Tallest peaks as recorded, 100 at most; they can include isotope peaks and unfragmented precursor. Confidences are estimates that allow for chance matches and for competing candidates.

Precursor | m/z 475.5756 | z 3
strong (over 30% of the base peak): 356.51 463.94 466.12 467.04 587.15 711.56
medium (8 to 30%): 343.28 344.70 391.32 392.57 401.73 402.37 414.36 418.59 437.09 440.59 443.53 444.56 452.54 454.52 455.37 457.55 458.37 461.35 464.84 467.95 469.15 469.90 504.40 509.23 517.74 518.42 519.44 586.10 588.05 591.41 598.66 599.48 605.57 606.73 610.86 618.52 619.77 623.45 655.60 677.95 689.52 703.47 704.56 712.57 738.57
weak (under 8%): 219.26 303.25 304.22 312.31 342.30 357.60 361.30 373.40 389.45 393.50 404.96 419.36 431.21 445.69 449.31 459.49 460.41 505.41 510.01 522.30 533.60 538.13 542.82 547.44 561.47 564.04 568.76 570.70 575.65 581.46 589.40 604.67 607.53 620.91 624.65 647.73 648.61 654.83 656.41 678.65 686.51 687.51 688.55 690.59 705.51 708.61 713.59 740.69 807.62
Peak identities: 391.32: y3, 504.40: y4, 618.52: y5, 401.73: y7(2+), 522.30: b5, 623.45: b6, 807.62: b8, 461.35: b9(2+), 452.54: y8(2+) or b9-18(2+), 505.41: y4 13C, 624.65: b6 13C
Ranked matches:
1) VHLGDTPSNLSER [almost certain]
Theoretical neutral mass: 1423.7056 Da; Mass error: -0.4 ppm; Backbone bonds with an ion: 5 of 12

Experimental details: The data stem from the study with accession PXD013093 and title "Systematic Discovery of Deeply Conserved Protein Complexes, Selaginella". Source organism: Selaginella moellendorffii. Protease for the digest: trypsin. Note that the instrument was Orbitrap Fusion Lumos. Fragment masses are of low resolution, good to about 0.5 m/z.